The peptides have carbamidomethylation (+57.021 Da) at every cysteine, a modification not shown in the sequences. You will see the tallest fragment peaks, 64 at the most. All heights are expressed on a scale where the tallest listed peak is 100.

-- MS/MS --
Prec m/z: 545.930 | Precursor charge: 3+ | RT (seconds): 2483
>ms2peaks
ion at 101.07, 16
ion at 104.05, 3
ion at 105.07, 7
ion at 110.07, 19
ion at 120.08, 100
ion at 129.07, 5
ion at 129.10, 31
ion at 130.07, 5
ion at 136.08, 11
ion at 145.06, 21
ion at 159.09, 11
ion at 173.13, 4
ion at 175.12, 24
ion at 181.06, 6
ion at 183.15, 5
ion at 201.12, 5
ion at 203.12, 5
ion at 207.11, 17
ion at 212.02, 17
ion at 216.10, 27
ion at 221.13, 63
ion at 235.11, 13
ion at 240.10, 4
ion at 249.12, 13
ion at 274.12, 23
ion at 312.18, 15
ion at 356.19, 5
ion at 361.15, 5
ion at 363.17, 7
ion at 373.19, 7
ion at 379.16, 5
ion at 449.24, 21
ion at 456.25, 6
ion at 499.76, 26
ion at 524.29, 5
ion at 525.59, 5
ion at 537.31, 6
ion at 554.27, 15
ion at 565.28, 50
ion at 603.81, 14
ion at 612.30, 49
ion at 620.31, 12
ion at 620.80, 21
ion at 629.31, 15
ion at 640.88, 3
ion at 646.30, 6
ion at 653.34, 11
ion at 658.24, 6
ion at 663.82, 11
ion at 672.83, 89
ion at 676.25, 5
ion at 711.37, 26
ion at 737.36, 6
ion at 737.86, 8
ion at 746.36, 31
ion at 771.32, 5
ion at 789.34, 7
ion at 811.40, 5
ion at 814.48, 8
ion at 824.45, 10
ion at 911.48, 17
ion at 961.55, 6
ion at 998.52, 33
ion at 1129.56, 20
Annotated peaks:
175.12	y1
312.18	y2
449.24	y3
612.30	y4
711.37	y5
356.19	y5++
824.45	y6
911.48	y7
456.25	y7++
998.52	y8
499.76	y8++
1129.56	y9
565.28	y9++
629.31	y10++
672.83	y11++
746.36	y12++
145.06	b1
379.16	b3
620.31	y10-H2O++
620.80	y10-NH3++
663.82	y11-H2O++
737.36	y12-H2O++
274.12	b2-H2O
361.15	b3-H2O
173.13	int SL-CO
201.12	int SL
207.11	int FS-CO
216.10	int SQ
235.11	int FS
363.17	int FSQ
101.07	immonium Q
104.05	immonium M
110.07	immonium H
120.08	immonium F
136.08	immonium Y
737.86	y12-H2O++ isotope
Possible identities: {"(carb)-TFSQMSSLVYHHR": 0.99}
Formula: C71H106N22O21S | Matched intensity: 73% | Bonds covered: 12 of 12 | Order taken from the database: none

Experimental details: Origin (species): Homo sapiens. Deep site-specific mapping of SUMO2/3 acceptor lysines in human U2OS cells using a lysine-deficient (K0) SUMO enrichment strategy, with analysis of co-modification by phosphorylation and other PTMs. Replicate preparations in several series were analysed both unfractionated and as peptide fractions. The sample: strain: U2OS; material: cells; method: Q Exactive HF; fraction: F6. The proteins underwent trypsin digestion. Which fragmentation method? HCD.